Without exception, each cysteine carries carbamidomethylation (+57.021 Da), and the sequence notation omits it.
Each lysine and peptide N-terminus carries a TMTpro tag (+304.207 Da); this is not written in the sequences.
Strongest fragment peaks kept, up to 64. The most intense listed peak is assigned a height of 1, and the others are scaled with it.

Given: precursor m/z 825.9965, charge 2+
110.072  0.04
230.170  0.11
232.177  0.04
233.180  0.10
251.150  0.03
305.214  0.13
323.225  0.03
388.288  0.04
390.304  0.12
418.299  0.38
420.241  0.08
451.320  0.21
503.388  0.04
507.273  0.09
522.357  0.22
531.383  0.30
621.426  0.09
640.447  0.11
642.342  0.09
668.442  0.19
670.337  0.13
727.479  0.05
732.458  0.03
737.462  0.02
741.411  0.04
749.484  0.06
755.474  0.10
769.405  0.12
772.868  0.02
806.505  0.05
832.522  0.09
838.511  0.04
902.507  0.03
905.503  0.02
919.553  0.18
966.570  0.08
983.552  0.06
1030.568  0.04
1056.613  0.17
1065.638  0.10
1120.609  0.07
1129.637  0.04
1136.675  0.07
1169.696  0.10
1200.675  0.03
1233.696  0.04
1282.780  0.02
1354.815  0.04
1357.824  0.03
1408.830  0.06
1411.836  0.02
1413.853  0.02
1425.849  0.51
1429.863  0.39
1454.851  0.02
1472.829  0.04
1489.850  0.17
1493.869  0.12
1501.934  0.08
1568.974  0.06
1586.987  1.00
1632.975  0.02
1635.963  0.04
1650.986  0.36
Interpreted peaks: 451.320 = y1+ | 522.357 = y2+ | 621.426 = y3+ | 749.484 = y4+ | 983.552 = y6+ | 1120.609 = y7+ | 1233.696 = y8+ | 418.299 = b1+ | 531.383 = b2+ | 668.442 = b3+ | 755.474 = b4+ | 902.507 = b5+ | 1030.568 = b6+ | 1129.637 = b7+ | 1200.675 = b8+ | 732.458 = y4-NH3+ | 832.522 = y5-CH4SO+ | 919.553 = y6-CH4SO+ | 1056.613 = y7-CH4SO+ | 1169.696 = y8-CH4SO+ | 737.462 = b4-H2O+ | 838.511 = b5-CH4SO+ | 966.570 = b6-CH4SO+ | 507.273 = b6-NH3++ | 1065.638 = b7-CH4SO+ | 1136.675 = b8-CH4SO+ | 390.304 = a1+ | 503.388 = a2+ | 640.447 = a3+ | 727.479 = a4+ | 1650.986 = p+ | 110.072 = immonium H | 305.214 = cleaved tag
Potential peptides:
#1 LLHSM(ox)QVAK 0.99
PTMs: oxidation on M5
Molecular formula: C61[13C]14H129N15[15N]4O19S
Monoisotopic mass: 1649.9784 Da
Bonds covered: 8 of 8
From protein: Nebulin-related-anchoring protein (NRAP, A0A9F2R2M4)
Residues: 13-21
Species: Python bivittatus
Neutral mass: 1649.978 Da

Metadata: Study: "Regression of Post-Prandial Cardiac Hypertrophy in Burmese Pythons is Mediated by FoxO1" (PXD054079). Organism: Python bivittatus. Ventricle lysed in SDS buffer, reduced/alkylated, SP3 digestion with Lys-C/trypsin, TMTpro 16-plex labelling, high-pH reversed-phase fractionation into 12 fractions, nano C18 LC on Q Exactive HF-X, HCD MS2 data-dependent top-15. Sample details: material: heart ventricle tissue; mixed: pooled feeding timepoints (TMT multiplex). Digestion of the proteins employed trypsin. The data come from Q Exactive HF-X. Where isotope peaks gave a fragment's charge, it was converted to its singly charged m/z.